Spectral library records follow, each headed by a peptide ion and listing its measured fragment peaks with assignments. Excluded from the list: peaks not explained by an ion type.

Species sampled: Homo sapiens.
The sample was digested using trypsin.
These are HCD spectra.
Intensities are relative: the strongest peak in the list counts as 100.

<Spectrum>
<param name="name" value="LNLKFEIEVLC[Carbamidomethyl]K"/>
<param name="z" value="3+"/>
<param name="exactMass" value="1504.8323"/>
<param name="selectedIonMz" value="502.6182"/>
<mz_values>120.081 129.102 147.113 200.139 211.108 228.134 274.122 307.144 341.218 420.228 519.296 583.318 630.327 648.339 696.883 728.398 745.424 761.423 858.515 890.465 1037.534 1165.630</mz_values>
<intensity_values>65 100 27 38 10 34 10 57 6 33 26 13 11 29 8 7 18 9 5 10 25 5</intensity_values>
<ann>"immonium F" "y1-18" "y1" "a2" "b2-17" "b2" "internal-LC[Carbamidomethyl]" "y2" "b3" "y3" "y4" "y9^2" "y5-18" "y5" "y11^2" "b6-17" "b6" "y6" "b7" "y7" "y8" "y9"</ann>
</Spectrum>
Probability correct: 99%